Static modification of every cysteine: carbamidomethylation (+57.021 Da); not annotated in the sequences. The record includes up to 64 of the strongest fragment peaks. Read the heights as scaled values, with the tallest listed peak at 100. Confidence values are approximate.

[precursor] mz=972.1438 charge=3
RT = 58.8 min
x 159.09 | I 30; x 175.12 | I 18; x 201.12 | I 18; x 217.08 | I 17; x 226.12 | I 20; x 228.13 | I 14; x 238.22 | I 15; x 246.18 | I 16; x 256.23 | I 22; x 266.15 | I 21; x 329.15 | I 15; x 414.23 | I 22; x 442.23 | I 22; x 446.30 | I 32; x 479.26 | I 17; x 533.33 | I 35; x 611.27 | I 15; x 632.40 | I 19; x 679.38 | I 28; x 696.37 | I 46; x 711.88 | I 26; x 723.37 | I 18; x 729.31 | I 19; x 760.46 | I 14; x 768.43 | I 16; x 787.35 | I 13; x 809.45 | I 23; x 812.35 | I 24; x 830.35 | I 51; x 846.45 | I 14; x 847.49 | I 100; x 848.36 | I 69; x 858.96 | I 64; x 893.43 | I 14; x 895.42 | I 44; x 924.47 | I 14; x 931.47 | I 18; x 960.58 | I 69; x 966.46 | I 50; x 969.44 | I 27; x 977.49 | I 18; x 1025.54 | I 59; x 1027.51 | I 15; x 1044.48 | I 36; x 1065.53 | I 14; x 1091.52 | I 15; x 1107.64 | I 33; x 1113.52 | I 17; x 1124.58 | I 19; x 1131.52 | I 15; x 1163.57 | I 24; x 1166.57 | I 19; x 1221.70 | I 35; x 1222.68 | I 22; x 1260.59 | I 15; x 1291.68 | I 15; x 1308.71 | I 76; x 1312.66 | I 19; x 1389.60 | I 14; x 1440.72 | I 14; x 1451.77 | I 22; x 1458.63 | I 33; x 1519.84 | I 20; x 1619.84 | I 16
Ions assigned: y6 696.37, y7 809.45, y8 924.47, y9 1025.54, y10 1124.58, y12 1312.66, y13 1440.72, b5 442.23, y13-H2O++ 711.88, a5 414.23, parent-NH3+++ 966.46
Shortlist:
  GLN(deam)GVPDVVECSFVQSTVTDLPFFASK 0.80
Precursor neutral mass: 2913.410 Da

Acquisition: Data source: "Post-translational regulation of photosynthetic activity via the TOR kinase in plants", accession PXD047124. Sample origin: Nicotiana benthamiana. Agroinfiltrated leaves; biotin-labelled proteins enriched on streptavidin beads, or GFP-fusions immunoprecipitated with anti-GFP nanobody beads; on-bead or S-trap trypsin digestion; C18 nanoLC, Q Exactive Plus positive mode, top-10 DDA. Experimental condition: material: leaf; treatment: biotin labelling; time: 30 min; extract: streptavidin enrichment of biotinylated proteins. Proteins were proteolysed with trypsin. These are HCD spectra.